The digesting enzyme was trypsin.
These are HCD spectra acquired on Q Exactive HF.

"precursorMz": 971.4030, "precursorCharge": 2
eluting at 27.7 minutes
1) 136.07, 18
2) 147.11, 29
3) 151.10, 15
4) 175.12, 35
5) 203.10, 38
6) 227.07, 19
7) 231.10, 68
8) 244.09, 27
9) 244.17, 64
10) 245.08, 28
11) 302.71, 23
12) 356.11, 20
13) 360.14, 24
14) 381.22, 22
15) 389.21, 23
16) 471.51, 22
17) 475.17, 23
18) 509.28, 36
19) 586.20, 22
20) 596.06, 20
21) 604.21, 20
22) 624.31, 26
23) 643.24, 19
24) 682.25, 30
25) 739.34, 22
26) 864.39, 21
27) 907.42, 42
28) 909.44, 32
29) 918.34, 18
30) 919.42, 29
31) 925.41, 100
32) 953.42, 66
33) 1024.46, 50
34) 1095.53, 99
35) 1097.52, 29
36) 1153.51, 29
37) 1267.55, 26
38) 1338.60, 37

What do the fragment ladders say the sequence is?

Precursor neutral mass is 1940.791 Da (m/z 971.4030, charge state 2+).

The y ladder begins at 19.018 (water plus a proton) and is read from the C-terminus:
y1 147.11: +128.09 = K
y2 244.17: +97.06 = P
y3 381.22: +137.05 = H
y4 509.28: +128.06 = Q
y5 624.31: +115.03 = D
y6 739.34: +115.03 = D
y 925.41: +186.07 = possibly W, or A + D, or E + G
y 1153.51: +228.10 = possibly D + L/I, or E + V, or M + P, or N + N
y 1267.55: +114.04 = N
y 1338.60: +71.05 = A
Beyond the last y ion, up to the whole peptide (MH+): 603.20 = an unresolved gap

b ions read from the N-terminal end; the starting point is a proton (1.007):
b2 231.10: +230.09 = possibly E + T, or M + V
b3 360.14: +129.04 = E
b4 475.17: +115.03 = D
b5 604.21: +129.04 = E
b 918.34: +314.13 = possibly Q + W

b 918.34 plus y 1153.51 differs from the neutral mass plus two protons by 129.04 = E
b 918.34 plus y 925.41 differs from the neutral mass plus two protons by 99.06 = V

What the steps support is [230.09]EDEANEV[186.07]DDQHPK; they leave the rest open.

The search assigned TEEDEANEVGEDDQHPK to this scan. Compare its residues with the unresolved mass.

The gap of 230.09 is TE, calculated 230.090.
The gap of 186.07 is GE, calculated 186.064.
The peptide's calculated mass is 1940.787 Da.

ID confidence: secure, 99%
Ions assigned:
147.11 y1+
244.17 y2+
381.22 y3+
509.28 y4+
624.31 y5+
739.34 y6+
925.41 y8+
1024.46 y9+
1153.51 y10+
1267.55 y11+
1338.60 y12+
231.10 b2+
360.14 b3+
475.17 b4+
604.21 b5+
918.34 b8+
586.20 b5-H2O+
203.10 a2+
227.07 int(ED-H2O)
244.09 int(NE)
245.08 int(ED)